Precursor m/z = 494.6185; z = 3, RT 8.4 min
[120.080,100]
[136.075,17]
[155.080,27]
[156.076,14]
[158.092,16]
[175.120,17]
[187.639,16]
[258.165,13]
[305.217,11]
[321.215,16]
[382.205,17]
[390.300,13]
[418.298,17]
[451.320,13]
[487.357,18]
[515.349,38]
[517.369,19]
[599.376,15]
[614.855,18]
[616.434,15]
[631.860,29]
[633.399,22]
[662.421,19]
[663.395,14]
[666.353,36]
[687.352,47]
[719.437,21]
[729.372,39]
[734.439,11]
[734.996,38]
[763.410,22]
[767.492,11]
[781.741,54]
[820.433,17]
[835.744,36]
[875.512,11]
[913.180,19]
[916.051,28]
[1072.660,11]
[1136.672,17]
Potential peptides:
- [TMTpro]-PLFGPGYTGIR (high)
Modifications: a TMTpro tag on the N-terminus
Chemical formula: C64[13C]7H109N15[15N]2O17
Mass error: -1.8 ppm
Bonds covered: 5 of 10
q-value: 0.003
Protein: Ubiquitin carboxyl-terminal hydrolase 5 (USP5, P45974)
Position in protein: 319-329
Annotation: Imm-F (120.08), Imm-Y (136.08), y_1-17 (158.09), y_1 (175.12), y_7^2 (382.21), a_2 (487.36), b_2 (515.35), b_3 (662.42), y_6 (666.35), b_4 (719.44), y_7 (763.41), y_8 (820.43)

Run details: Sample: Homo sapiens. Conditions of this sample: run type: fraction series; material: spinal cord tissue; extract: high-pH reversed-phase peptide fraction; fraction: 28. Protease used: trypsin. Acquisition: HCD on Orbitrap Astral.